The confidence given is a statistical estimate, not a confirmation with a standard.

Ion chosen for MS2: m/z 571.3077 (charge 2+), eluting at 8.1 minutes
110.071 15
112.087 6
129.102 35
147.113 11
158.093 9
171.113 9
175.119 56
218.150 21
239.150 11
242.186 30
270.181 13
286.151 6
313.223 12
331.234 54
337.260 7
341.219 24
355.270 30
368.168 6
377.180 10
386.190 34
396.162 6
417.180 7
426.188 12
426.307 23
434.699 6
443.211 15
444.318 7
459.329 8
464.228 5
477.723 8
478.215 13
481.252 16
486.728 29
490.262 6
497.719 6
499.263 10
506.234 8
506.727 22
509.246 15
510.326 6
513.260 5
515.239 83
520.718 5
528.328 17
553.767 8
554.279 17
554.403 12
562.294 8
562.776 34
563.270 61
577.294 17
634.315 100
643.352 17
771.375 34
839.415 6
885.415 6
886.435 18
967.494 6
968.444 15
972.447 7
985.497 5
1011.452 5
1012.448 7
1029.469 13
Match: VRNEGPSVAGR (prob. 90%)
Modified residues: none; Molecular formula: C46H80N18O16; Precursor mass error: +0.8 ppm; Bonds covered: 3 of 10; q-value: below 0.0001; Protein: Ribonuclease P protein component (Amuc_1256, B2URJ6); Species: Akkermansia muciniphila
Peak annotations: [(175.119, "y1"), (643.352, "y7"), (886.435, "y9"), (499.263, "b4"), (967.494, "b10"), (158.093, "y1-NH3"), (286.151, "y3-NH3"), (513.260, "y10-NH3++"), (239.150, "b2-NH3"), (481.252, "b4-H2O"), (112.087, "imm(R-NH3)")]
Probably co-isolated: IGSNHGSLSDR (2+), giving b2 171.113, y3 377.180, y4 490.262, b5 509.246, y5 577.294, y6 634.315, y7 771.375, y8 885.415, b10 968.444, y9 972.447, y10 1029.469

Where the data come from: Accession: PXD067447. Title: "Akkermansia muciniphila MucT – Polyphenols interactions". In terms of species, the sample is from Akkermansia muciniphila ATCC BAA-835. enzyme=trypsin. Instrument: Orbitrap Exploris 480 (fragmentation by HCD).